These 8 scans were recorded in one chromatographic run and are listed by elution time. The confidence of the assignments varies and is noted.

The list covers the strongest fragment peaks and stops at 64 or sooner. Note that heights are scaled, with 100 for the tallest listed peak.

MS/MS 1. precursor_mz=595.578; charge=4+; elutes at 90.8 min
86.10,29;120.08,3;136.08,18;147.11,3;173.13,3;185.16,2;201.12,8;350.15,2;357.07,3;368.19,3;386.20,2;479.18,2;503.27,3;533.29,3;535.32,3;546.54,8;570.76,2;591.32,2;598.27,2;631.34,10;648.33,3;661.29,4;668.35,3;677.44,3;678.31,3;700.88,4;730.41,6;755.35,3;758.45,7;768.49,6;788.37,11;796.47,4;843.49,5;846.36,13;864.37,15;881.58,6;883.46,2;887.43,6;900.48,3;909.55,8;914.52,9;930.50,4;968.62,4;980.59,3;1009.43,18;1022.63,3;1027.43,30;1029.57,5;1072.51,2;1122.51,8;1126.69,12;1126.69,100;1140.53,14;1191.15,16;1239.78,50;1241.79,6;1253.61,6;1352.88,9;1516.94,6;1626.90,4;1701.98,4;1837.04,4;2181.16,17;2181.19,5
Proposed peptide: ANTVYEGEYLLGTSIARPLIAK 0.90
Residues the ladder does not order: A1-V4, Y5-E6, G7-E8, G12-T13, S14-I15, A16-A21
Peak assignments:
86.10,29 "imm(L/I)";120.08,3 "unknown";136.08,18 "imm(Y)";147.11,3 "y1";173.13,3 "unknown";185.16,2 "unknown";201.12,8 "y2-NH3";350.15,2 "unknown";357.07,3 "unknown";368.19,3 "b4-H2O";386.20,2 "b4";479.18,2 "int. YEGE";503.27,3 "unknown";533.29,3 "unknown";535.32,3 "unknown";546.54,8 "unknown";570.76,2 "unknown";591.32,2 "precursor-NH3++++";598.27,2 "unknown";631.34,10 "unknown";648.33,3 "unknown";661.29,4 "b6-NH3";668.35,3 "unknown";677.44,3 "unknown";678.31,3 "b6";700.88,4 "unknown";730.41,6 "unknown";755.35,3 "unknown";758.45,7 "y14++";768.49,6 "y7";788.37,11 "unknown";796.47,4 "unknown";843.49,5 "unknown";846.36,13 "b8-H2O";864.37,15 "b8";881.58,6 "unknown";883.46,2 "unknown";887.43,6 "unknown";900.48,3 "unknown";909.55,8 "unknown";914.52,9 "unknown";930.50,4 "unknown";968.62,4 "y9";980.59,3 "unknown";1009.43,18 "b9-H2O";1022.63,3 "unknown";1027.43,30 "b9";1029.57,5 "unknown";1072.51,2 "unknown";1122.51,8 "b10-H2O";1126.69,12 "unknown";1126.69,100 "y11";1140.53,14 "b10";1191.15,16 "unknown";1239.78,50 "y12";1241.79,6 "unknown";1253.61,6 "b11";1352.88,9 "y13";1516.94,6 "unknown";1626.90,4 "unknown";1701.98,4 "y16";1837.04,4 "unknown";2181.16,17 "unknown";2181.19,5 "unknown"

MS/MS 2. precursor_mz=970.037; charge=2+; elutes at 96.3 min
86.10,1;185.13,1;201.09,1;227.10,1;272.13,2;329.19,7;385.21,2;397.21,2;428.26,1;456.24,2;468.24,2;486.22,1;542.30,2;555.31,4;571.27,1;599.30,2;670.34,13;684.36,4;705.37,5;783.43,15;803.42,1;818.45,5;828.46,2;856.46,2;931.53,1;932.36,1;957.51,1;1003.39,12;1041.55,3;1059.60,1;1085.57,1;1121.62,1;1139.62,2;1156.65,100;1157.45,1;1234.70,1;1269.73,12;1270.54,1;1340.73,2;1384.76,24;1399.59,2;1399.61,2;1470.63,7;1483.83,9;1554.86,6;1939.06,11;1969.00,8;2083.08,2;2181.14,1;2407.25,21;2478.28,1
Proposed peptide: AIAEAVDIPQILYNVPGR 0.99
Residues the ladder does not order: A1-I2, A3-E4, P16-R18
Peak assignments:
86.10,1 "imm(L/I)";185.13,1 "b2";201.09,1 "int. AE";227.10,1 "unknown";272.13,2 "int. AEA";329.19,7 "y3";385.21,2 "b4";397.21,2 "unknown";428.26,1 "y4";456.24,2 "b5";468.24,2 "unknown";486.22,1 "unknown";542.30,2 "y5";555.31,4 "b6";571.27,1 "unknown";599.30,2 "unknown";670.34,13 "b7";684.36,4 "unknown";705.37,5 "y6";783.43,15 "b8";803.42,1 "unknown";818.45,5 "y7";828.46,2 "unknown";856.46,2 "unknown";931.53,1 "y8";932.36,1 "unknown";957.51,1 "unknown";1003.39,12 "unknown";1041.55,3 "unknown";1059.60,1 "y9";1085.57,1 "unknown";1121.62,1 "b11";1139.62,2 "y10-NH3";1156.65,100 "y10";1157.45,1 "unknown";1234.70,1 "b12";1269.73,12 "y11";1270.54,1 "unknown";1340.73,2 "unknown";1384.76,24 "y12";1399.59,2 "unknown";1399.61,2 "unknown";1470.63,7 "unknown";1483.83,9 "y13";1554.86,6 "y14";1939.06,11 "precursor";1969.00,8 "unknown";2083.08,2 "unknown";2181.14,1 "unknown";2407.25,21 "unknown";2478.28,1 "unknown"
Probably mixed in: M[Oxidation]QFQHDEAPGLEAPEVLGEEVDVALAQTPVRNDQK/4 at m/z 969.97, with 856.46: y7, 932.36: b7, 957.51: y8, 1003.39: b8, 1085.57: y9, 1340.73: y12, 1399.59: b12, 1470.63: b13, 1969.00: y18, 2181.14: y20, 2407.25: y22, 2478.28: y23

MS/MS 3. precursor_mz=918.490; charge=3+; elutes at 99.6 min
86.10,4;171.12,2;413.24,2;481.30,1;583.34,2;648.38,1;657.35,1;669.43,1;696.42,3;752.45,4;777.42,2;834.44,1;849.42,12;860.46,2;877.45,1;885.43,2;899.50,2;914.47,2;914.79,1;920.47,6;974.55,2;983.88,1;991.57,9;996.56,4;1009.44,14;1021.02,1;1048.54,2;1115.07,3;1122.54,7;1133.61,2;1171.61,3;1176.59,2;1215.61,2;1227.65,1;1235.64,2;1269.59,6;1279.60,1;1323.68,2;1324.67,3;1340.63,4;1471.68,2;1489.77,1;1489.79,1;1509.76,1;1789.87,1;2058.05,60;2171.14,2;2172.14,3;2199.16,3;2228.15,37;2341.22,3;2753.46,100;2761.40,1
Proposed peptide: LGLELGLPYDMVYRHPFPGPGLGVR 0.45 or IGLELGLPYDMVYRHPFPGPGLGVR 0.45
The I/L forms fit the peaks equally well.
Peak assignments for the first candidate:
86.10,4 "imm(L/I)";171.12,2 "b2";413.24,2 "b4";481.30,1 "unknown";583.34,2 "b6";648.38,1 "unknown";657.35,1 "unknown";669.43,1 "unknown";696.42,3 "b7";752.45,4 "y8";777.42,2 "unknown";834.44,1 "unknown";849.42,12 "unknown";860.46,2 "unknown";877.45,1 "unknown";885.43,2 "unknown";899.50,2 "y9";914.47,2 "unknown";914.79,1 "unknown";920.47,6 "unknown";974.55,2 "unknown";983.88,1 "unknown";991.57,9 "unknown";996.56,4 "y10";1009.44,14 "unknown";1021.02,1 "y18-NH3++";1048.54,2 "unknown";1115.07,3 "unknown";1122.54,7 "unknown";1133.61,2 "y11";1171.61,3 "unknown";1176.59,2 "unknown";1215.61,2 "unknown";1227.65,1 "unknown";1235.64,2 "y22++";1269.59,6 "unknown";1279.60,1 "unknown";1323.68,2 "unknown";1324.67,3 "unknown";1340.63,4 "unknown";1471.68,2 "unknown";1489.77,1 "unknown";1489.79,1 "unknown";1509.76,1 "unknown";1789.87,1 "unknown";2058.05,60 "y18";2171.14,2 "y19";2172.14,3 "y19 iso1";2199.16,3 "unknown";2228.15,37 "y20";2341.22,3 "y21";2753.46,100 "precursor";2761.40,1 "unknown"

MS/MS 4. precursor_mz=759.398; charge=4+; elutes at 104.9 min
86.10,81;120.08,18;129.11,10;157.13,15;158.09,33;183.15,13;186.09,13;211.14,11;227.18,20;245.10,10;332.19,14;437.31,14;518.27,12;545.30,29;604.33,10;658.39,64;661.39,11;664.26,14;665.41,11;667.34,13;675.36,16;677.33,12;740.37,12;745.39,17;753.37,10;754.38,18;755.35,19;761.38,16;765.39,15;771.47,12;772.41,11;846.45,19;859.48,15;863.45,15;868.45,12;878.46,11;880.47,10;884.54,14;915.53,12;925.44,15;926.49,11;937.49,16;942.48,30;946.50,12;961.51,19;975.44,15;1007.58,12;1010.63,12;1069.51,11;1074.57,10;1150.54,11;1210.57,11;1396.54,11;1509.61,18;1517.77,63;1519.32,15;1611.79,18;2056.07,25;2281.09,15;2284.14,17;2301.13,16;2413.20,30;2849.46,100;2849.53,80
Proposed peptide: NAPLLILDEATSALDTESERHIQAALDK 0.90
Residues the ladder does not order: N1-A2, P3-L4, D8-E9, A10-T11, S12-A13, L14-K28
Peak assignments:
86.10,81 "imm(L/I)";120.08,18 "unknown";129.11,10 "unknown";157.13,15 "unknown";158.09,33 "a2";183.15,13 "unknown";186.09,13 "b2";211.14,11 "unknown";227.18,20 "unknown";245.10,10 "unknown";332.19,14 "unknown";437.31,14 "unknown";518.27,12 "unknown";545.30,29 "unknown";604.33,10 "unknown";658.39,64 "unknown";661.39,11 "unknown";664.26,14 "unknown";665.41,11 "unknown";667.34,13 "unknown";675.36,16 "unknown";677.33,12 "unknown";740.37,12 "y13-H2O++";745.39,17 "unknown";753.37,10 "unknown";754.38,18 "unknown";755.35,19 "unknown";761.38,16 "unknown";765.39,15 "unknown";771.47,12 "unknown";772.41,11 "unknown";846.45,19 "unknown";859.48,15 "unknown";863.45,15 "y15++";868.45,12 "unknown";878.46,11 "y8-NH3";880.47,10 "y24+++";884.54,14 "unknown";915.53,12 "unknown";925.44,15 "unknown";926.49,11 "unknown";937.49,16 "unknown";942.48,30 "y17++";946.50,12 "unknown";961.51,19 "unknown";975.44,15 "unknown";1007.58,12 "unknown";1010.63,12 "unknown";1069.51,11 "unknown";1074.57,10 "unknown";1150.54,11 "y21++";1210.57,11 "unknown";1396.54,11 "unknown";1509.61,18 "unknown";1517.77,63 "unknown";1519.32,15 "unknown";1611.79,18 "unknown";2056.07,25 "y19";2281.09,15 "unknown";2284.14,17 "unknown";2301.13,16 "unknown";2413.20,30 "y22";2849.46,100 "y26";2849.53,80 "unknown"

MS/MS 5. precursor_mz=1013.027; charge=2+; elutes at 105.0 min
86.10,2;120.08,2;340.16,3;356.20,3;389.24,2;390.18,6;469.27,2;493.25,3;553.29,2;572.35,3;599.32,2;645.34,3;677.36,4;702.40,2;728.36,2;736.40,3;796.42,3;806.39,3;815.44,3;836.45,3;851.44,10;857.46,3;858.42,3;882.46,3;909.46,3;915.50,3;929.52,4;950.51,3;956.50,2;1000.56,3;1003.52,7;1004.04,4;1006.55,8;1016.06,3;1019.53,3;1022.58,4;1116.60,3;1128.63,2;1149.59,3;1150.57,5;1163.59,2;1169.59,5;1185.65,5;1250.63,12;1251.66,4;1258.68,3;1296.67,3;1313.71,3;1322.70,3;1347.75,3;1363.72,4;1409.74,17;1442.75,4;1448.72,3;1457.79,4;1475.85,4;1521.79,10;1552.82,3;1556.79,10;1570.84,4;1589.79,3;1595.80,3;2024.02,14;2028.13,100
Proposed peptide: QNLLFSATFSQDITALAGK 0.80 or FNQIGTLTETLEAIQM[Oxidation]AK at M+1 0.10
The fragments do not clearly separate these candidates.
Peak assignments for the first candidate:
86.10,2 "imm(L/I)";120.08,2 "imm(F)";340.16,3 "unknown";356.20,3 "b3";389.24,2 "unknown";390.18,6 "unknown";469.27,2 "b4";493.25,3 "unknown";553.29,2 "unknown";572.35,3 "unknown";599.32,2 "b5-NH3";645.34,3 "unknown";677.36,4 "unknown";702.40,2 "unknown";728.36,2 "unknown";736.40,3 "unknown";796.42,3 "unknown";806.39,3 "unknown";815.44,3 "unknown";836.45,3 "unknown";851.44,10 "unknown";857.46,3 "b8-H2O";858.42,3 "b8-NH3";882.46,3 "unknown";909.46,3 "unknown";915.50,3 "unknown";929.52,4 "unknown";950.51,3 "unknown";956.50,2 "unknown";1000.56,3 "unknown";1003.52,7 "unknown";1004.04,4 "precursor-H2O++";1006.55,8 "unknown";1016.06,3 "unknown";1019.53,3 "unknown";1022.58,4 "unknown";1116.60,3 "unknown";1128.63,2 "unknown";1149.59,3 "unknown";1150.57,5 "unknown";1163.59,2 "unknown";1169.59,5 "unknown";1185.65,5 "unknown";1250.63,12 "unknown";1251.66,4 "y12";1258.68,3 "unknown";1296.67,3 "unknown";1313.71,3 "unknown";1322.70,3 "y13";1347.75,3 "unknown";1363.72,4 "unknown";1409.74,17 "y14";1442.75,4 "unknown";1448.72,3 "b13-NH3";1457.79,4 "unknown";1475.85,4 "unknown";1521.79,10 "unknown";1552.82,3 "unknown";1556.79,10 "y15";1570.84,4 "unknown";1589.79,3 "unknown";1595.80,3 "unknown";2024.02,14 "unknown";2028.13,100 "unknown"

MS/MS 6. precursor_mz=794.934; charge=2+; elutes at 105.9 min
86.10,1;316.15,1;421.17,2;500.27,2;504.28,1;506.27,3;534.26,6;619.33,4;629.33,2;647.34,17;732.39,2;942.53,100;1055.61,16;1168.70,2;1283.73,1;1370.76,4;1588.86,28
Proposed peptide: FASDLLPIIDSLER 0.99
Residues the ladder does not order: F1-A2, P7-I8, I9-D10, S11-R14
Peak assignments:
86.10,1 "imm(L/I)";316.15,1 "int. SDL";421.17,2 "b4";500.27,2 "unknown";504.28,1 "y4";506.27,3 "a5";534.26,6 "b5";619.33,4 "unknown";629.33,2 "b6-H2O";647.34,17 "b6";732.39,2 "y6";942.53,100 "y8";1055.61,16 "y9";1168.70,2 "y10";1283.73,1 "y11";1370.76,4 "y12";1588.86,28 "precursor"

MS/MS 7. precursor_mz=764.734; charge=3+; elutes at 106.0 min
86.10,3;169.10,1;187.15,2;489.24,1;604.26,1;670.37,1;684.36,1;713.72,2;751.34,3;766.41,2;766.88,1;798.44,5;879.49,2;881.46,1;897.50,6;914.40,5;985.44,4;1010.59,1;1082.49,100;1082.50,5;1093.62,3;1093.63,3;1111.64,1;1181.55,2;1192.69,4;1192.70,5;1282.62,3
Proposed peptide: TLGGELVGAVITVPAYFDDAQR 0.99
Residues the ladder does not order: T1-V7, G8-A9, D19-R22
Peak assignments:
86.10,3 "imm(L/I)";169.10,1 "unknown";187.15,2 "a2";489.24,1 "y4";604.26,1 "y5";670.37,1 "b7";684.36,1 "unknown";713.72,2 "unknown";751.34,3 "y6";766.41,2 "unknown";766.88,1 "unknown";798.44,5 "b9";879.49,2 "b10-H2O";881.46,1 "unknown";897.50,6 "b10";914.40,5 "y7";985.44,4 "y8";1010.59,1 "b11";1082.49,100 "y9";1082.50,5 "unknown";1093.62,3 "b12-H2O";1093.63,3 "unknown";1111.64,1 "b12";1181.55,2 "y10";1192.69,4 "b13-H2O";1192.70,5 "unknown";1282.62,3 "y11"

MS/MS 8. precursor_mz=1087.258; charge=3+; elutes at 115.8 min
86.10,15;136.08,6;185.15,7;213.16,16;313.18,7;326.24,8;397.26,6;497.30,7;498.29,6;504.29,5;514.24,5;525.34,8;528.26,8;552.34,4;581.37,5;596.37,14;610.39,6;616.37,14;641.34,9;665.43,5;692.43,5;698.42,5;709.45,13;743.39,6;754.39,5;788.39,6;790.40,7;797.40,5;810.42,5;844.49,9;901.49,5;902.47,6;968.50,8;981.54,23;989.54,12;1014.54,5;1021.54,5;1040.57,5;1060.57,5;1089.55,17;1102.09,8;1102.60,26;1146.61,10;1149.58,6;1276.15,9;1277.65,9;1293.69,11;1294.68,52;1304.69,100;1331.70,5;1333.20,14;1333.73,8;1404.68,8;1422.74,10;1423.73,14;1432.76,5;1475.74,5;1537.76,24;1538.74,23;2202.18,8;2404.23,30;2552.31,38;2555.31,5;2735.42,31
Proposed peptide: VLLAQALFSDPEVLLLDEPTNHLDINTIR 0.90
Residues the ladder does not order: V1-L2, A4-Q5, S9-D10, P11-L16, P19-N21, L23-D24, I25-R29
Peak assignments:
86.10,15 "imm(L/I)";136.08,6 "unknown";185.15,7 "unknown";213.16,16 "b2";313.18,7 "int. LAQ";326.24,8 "b3";397.26,6 "unknown";497.30,7 "unknown";498.29,6 "unknown";504.29,5 "unknown";514.24,5 "unknown";525.34,8 "b5";528.26,8 "unknown";552.34,4 "int. PEVLL";581.37,5 "unknown";596.37,14 "b6";610.39,6 "unknown";616.37,14 "y5";641.34,9 "unknown";665.43,5 "unknown";692.43,5 "b7-NH3";698.42,5 "unknown";709.45,13 "b7";743.39,6 "unknown";754.39,5 "unknown";788.39,6 "unknown";790.40,7 "unknown";797.40,5 "unknown";810.42,5 "unknown";844.49,9 "y7";901.49,5 "unknown";902.47,6 "unknown";968.50,8 "unknown";981.54,23 "y8";989.54,12 "unknown";1014.54,5 "unknown";1021.54,5 "unknown";1040.57,5 "b10-H2O";1060.57,5 "unknown";1089.55,17 "unknown";1102.09,8 "unknown";1102.60,26 "unknown";1146.61,10 "unknown";1149.58,6 "unknown";1276.15,9 "y22++";1277.65,9 "unknown";1293.69,11 "y11";1294.68,52 "unknown";1304.69,100 "unknown";1331.70,5 "unknown";1333.20,14 "unknown";1333.73,8 "unknown";1404.68,8 "unknown";1422.74,10 "y12";1423.73,14 "y25-NH3++";1432.76,5 "unknown";1475.74,5 "unknown";1537.76,24 "y13";1538.74,23 "unknown";2202.18,8 "y19";2404.23,30 "y21";2552.31,38 "unknown";2555.31,5 "unknown";2735.42,31 "y24"

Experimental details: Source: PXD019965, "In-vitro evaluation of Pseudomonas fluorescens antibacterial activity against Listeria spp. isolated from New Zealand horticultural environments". The origin of the sample is Pseudomonas fluorescens. Pseudomonas fluorescens isolates from an apple packhouse that inhibit Listeria on solid media were profiled by whole-cell lysate proteomics to compare secretion system proteins, especially the type VI secretion system, among strains. Four strains were analysed. Cultures grown 24 h in BHI broth, pelleted; whole-cell lysates urea-denatured, cysteines alkylated with iodoacetamide, trypsin digested; nanoLC-MS/MS on TripleTOF 6600 with information-dependent acquisition, ProteinPilot search against UniProt P. fluorescens. Experimental condition: material: cells; medium: BHI broth; time: 24 h growth; extract: whole-cell lysate, tryptic digest. The peptides result from digestion with trypsin. The experiment used TripleTOF 6600 as its mass spectrometer.